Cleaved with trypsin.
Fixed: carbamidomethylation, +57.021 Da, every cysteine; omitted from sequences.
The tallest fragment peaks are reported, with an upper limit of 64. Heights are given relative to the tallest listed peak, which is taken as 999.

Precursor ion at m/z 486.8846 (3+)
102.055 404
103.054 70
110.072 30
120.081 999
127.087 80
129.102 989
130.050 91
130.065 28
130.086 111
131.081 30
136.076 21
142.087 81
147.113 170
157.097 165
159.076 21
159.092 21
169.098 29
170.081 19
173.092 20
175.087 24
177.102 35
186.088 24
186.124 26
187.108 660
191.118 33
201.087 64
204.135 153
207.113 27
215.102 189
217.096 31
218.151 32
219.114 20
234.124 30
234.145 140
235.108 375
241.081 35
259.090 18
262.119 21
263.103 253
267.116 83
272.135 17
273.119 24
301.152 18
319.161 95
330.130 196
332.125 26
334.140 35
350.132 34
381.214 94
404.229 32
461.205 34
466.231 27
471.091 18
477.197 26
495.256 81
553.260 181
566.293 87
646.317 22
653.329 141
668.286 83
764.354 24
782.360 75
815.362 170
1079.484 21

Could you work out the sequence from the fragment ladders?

For the precursor at m/z 486.8846 in charge state 3+, the neutral mass is 1457.632 Da.

y series, reading in from the C-terminus, initial value water plus a proton (19.018):
y1 147.113: +128.095 = K
y2 234.145: +87.032 = S
y3 381.214: +147.069 = F
y4 495.256: +114.042 = N
y5 566.293: +71.037 = A
y6 653.329: +87.036 = S
MH+ exceeds the last y ion by 805.31, corresponding to a stretch of undetermined residues

Beginning at a proton (1.007), read the b ions from the N-terminus:
b2 215.102: +214.095 = a gap that may be D + V (this step gives no order)
b3 330.130: +115.028 = D
b4 477.197: +147.067 = F

b 477.197 plus y 653.329 differs from the neutral mass plus two protons by 329.12 = a stretch of undetermined residues

From these steps alone: [214.095]DF[329.12]SANFSK.

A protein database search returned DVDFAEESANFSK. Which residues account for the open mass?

214.095 = DV (calculated 214.095)
329.12 = AEE (calculated 329.122)
Its calculated mass is 1457.631 Da, and the precursor gives 1457.632.

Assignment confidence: 0.99
Fragment ions:
  102.055 immonium E
  120.081 immonium F
  129.102 y1-H2O
  130.086 y1-NH3
  131.081 int(SA-CO)
  147.113 y1
  159.076 int(SA)
  173.092 int(AE-CO)
  186.088 int(AN)
  187.108 a2
  191.118 int(FA-CO)
  201.087 int(AE)
  207.113 int(FS-CO)
  215.102 b2
  217.096 int(FS-H2O)
  219.114 int(FA)
  234.124 int(NF-CO)
  234.145 y2
  235.108 int(FS)
  241.081 int(EE-H2O)
  259.090 int(EE)
  262.119 int(NF)
  263.103 int(DF)
  273.119 int(SAN)
  330.130 b3
  334.140 int(DFA)
  381.214 y3
  477.197 b4
  495.256 y4
  566.293 y5
  653.329 y6
  764.354 y7-H2O
Probable co-eluting peptide: GVFDSFDGK (2+, m/z 486.23): b2 157.097, y2 204.135, y3 319.161, y4 466.231, y5 553.260, y6 668.286, y7 815.362